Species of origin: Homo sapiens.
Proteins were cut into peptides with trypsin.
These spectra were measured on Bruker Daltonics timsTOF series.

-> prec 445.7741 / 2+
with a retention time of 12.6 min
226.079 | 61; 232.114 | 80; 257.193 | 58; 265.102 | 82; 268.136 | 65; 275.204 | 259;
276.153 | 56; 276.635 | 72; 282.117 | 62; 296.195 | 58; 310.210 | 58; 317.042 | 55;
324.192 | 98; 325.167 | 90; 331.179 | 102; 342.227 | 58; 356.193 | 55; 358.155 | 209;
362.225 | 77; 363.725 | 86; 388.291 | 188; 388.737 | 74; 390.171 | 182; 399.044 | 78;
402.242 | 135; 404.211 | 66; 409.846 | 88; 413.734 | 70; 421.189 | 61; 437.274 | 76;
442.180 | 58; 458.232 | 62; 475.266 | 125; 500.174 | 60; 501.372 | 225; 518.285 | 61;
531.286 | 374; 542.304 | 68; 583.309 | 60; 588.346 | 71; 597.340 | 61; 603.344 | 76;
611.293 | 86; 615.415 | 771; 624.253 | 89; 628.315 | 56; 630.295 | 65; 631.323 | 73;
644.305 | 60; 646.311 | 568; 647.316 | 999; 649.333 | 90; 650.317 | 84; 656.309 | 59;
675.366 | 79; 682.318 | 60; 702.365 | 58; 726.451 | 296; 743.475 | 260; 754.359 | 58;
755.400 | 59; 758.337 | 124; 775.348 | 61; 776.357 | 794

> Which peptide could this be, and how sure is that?
* FQNLIKK (prob. 98%)

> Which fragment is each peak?
257.193 = y2-H2O, 275.204 = y2, 356.193 = QNL internal, 363.725 = b6-H2O(2+), 388.291 = y3, 390.171 = b3, 501.372 = y4, 615.415 = y5, 726.451 = y6-NH3, 743.475 = y6
Likely also present: LEDELNR (2+), giving 402.242 = y3, 531.286 = y4, 646.311 = y5, 775.348 = y6